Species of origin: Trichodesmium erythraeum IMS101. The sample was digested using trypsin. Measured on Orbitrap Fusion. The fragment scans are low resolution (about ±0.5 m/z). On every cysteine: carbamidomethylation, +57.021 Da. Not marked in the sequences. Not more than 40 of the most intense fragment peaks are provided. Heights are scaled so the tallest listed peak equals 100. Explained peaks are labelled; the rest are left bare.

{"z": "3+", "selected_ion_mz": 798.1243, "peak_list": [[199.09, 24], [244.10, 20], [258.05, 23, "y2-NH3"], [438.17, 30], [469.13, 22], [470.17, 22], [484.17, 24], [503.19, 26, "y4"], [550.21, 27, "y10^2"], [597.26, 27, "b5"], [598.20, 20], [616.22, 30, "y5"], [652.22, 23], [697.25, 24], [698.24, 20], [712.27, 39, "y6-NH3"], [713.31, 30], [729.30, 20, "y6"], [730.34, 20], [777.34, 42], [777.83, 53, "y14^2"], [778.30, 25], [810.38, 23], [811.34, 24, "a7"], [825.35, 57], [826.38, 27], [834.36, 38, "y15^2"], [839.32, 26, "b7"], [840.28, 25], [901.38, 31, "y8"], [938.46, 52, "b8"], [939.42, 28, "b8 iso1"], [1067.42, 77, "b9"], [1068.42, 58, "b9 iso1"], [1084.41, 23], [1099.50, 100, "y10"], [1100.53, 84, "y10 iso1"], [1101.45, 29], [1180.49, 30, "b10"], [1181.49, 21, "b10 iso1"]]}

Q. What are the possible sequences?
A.
1. IEKPEEIVEIIPTATLIDIQK (prob. 99%)